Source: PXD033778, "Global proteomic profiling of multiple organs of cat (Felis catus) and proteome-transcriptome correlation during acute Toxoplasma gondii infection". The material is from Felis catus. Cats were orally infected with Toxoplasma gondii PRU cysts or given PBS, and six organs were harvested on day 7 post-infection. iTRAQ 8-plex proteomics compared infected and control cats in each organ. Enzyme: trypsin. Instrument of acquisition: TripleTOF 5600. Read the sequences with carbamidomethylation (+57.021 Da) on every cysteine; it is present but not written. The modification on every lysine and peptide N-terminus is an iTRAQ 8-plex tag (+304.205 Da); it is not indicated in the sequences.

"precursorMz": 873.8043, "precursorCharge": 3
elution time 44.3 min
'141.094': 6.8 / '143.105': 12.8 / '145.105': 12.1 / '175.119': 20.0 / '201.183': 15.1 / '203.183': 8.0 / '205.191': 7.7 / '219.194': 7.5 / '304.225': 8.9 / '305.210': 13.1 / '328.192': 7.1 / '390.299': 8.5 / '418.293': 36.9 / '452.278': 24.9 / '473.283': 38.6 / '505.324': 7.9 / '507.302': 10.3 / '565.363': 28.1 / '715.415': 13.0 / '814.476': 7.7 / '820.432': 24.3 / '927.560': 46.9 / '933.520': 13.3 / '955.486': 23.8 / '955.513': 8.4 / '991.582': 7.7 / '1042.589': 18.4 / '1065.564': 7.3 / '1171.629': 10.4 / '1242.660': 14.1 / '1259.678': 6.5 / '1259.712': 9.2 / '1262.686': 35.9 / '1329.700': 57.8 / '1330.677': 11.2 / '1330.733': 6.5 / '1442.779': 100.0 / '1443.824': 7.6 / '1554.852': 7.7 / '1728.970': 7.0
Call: TTPMTTQPPTPTFSLLQIGQR [90%]
Modified residues: only the fixed ones
Elemental formula: C109[13C]7H191N30[15N]O35S
Calculated monoisotopic mass: 2618.4045 Da
Backbone bonds with an ion: 6 of 20
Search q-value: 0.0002
Organism: Felis catus
Observed mass: 2618.391 Da
Identified fragments:
'141.094': 6.8 <unassigned> / '143.105': 12.8 <unassigned> / '145.105': 12.1 <unassigned> / '175.119': 20.0 <y(1)> / '201.183': 15.1 <unassigned> / '203.183': 8.0 <unassigned> / '205.191': 7.7 <unassigned> / '219.194': 7.5 <unassigned> / '304.225': 8.9 <unassigned> / '305.210': 13.1 <whole tag> / '328.192': 7.1 <unassigned> / '390.299': 8.5 <unassigned> / '418.293': 36.9 <unassigned> / '452.278': 24.9 <unassigned> / '473.283': 38.6 <y(4)> / '505.324': 7.9 <unassigned> / '507.302': 10.3 <b(2)> / '565.363': 28.1 <unassigned> / '715.415': 13.0 <unassigned> / '814.476': 7.7 <unassigned> / '820.432': 24.3 <unassigned> / '927.560': 46.9 <unassigned> / '933.520': 13.3 <unassigned> / '955.486': 23.8 <unassigned> / '955.513': 8.4 <unassigned> / '991.582': 7.7 <unassigned> / '1042.589': 18.4 <unassigned> / '1065.564': 7.3 <b(7)> / '1171.629': 10.4 <unassigned> / '1242.660': 14.1 <y(11)-NH3> / '1259.678': 6.5 <b(9)> / '1259.712': 9.2 <y(11)> / '1262.686': 35.9 <unassigned> / '1329.700': 57.8 <unassigned> / '1330.677': 11.2 <unassigned> / '1330.733': 6.5 <unassigned> / '1442.779': 100.0 <unassigned> / '1443.824': 7.6 <unassigned> / '1554.852': 7.7 <y(14)> / '1728.970': 7.0 <unassigned>
Probably co-isolated: LSAEDLVLEGAGLR, 2+, precursor 873.99. Ions: y(7) 715.42, y(8) 814.48, b(5) 820.43, y(9) 927.56, b(6) 933.52, y(10) 1042.59, y(11) 1171.63, y(13) 1329.70